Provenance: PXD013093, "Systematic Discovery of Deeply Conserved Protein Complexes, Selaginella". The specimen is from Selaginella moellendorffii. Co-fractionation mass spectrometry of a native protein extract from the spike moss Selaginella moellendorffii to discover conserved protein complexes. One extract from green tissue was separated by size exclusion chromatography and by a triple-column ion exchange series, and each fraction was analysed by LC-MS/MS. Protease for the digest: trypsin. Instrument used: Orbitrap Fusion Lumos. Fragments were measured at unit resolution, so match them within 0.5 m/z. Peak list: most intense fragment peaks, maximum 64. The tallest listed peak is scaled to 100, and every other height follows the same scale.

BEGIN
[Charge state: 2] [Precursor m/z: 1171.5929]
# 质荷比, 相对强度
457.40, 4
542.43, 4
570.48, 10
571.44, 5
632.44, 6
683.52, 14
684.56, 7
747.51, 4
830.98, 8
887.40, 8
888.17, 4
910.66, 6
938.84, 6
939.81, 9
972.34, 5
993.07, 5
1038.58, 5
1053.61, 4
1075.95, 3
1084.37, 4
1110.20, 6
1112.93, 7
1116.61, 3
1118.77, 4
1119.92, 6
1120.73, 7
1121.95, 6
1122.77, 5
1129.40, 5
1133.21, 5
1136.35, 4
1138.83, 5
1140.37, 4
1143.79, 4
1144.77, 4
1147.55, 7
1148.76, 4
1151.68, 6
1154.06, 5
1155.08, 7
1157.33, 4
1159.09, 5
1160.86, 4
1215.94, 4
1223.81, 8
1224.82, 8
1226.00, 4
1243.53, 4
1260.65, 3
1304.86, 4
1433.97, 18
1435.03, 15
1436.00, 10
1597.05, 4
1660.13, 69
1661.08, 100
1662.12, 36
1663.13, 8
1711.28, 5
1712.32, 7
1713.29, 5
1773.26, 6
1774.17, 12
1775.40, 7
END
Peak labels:
mz,ion
632.44,y6
747.51,y7
910.66,y8
1038.58,y9
1223.81,y12
1433.97,y14
1660.13,y16
1773.26,y17
887.40,y17(2+)
457.40,b4
570.48,b5
683.52,b6
1119.92,b10
1304.86,b13
1215.94,b12-18
542.43,a5
571.44,b5+i
684.56,b6+i
1435.03,y14+i
Leading candidate: IVDEIIPEPLGGAQYDPETASK (0.90)
Modifications: none
Chemical formula: C104H164N24O37
Monoisotopic mass: 2341.1689 Da
Share of listed intensity explained: 35%
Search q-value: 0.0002